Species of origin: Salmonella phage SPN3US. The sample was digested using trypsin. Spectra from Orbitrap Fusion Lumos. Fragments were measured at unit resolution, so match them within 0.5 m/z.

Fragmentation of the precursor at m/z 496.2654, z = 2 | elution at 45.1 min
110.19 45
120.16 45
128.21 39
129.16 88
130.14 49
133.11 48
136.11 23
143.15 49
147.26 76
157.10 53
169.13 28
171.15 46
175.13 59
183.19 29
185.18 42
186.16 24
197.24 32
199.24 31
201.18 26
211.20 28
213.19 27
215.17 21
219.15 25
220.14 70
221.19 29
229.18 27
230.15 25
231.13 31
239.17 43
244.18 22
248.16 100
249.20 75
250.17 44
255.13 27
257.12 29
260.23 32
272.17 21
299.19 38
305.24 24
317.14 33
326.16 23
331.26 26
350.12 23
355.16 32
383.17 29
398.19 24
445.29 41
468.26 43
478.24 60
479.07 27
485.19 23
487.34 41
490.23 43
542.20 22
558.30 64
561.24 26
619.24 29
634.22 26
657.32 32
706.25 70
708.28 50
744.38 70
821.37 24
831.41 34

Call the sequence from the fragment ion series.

The precursor at m/z 496.2654, charge 2+, has a neutral mass of 990.516 Da.

y series, C-terminal residue first, counted from water plus a proton (19.018):
y1 147.26: +128.24 = K/Q
y2 260.23: +112.97 = L/I
y3 331.26: +71.03 = A
y4 445.29: +114.03 = N
y5 558.30: +113.01 = L/I
y6 657.32: +99.02 = V
y7 744.38: +87.06 = S
y8 831.41: +87.03 = S
From the last y ion to the whole peptide (MH+): 160.11 = C(+57.02)

Result: C[+57.0215]SSVLNAIK, 990.517 Da (calculated). The steps do not tell L from I or K from Q, so the letters chosen there are not shown by the ladders.

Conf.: high, 99%
Fragment ions: y1-H2O (129.16), a1 (133.11), y1 (147.26), a2 (220.14), b2 (248.16), y2 (260.23), b3-H2O (317.14), y3 (331.26), y4 (445.29), p-H2O(2+) (487.34), y5 (558.30), y6 (657.32), y7 (744.38), y8 (831.41)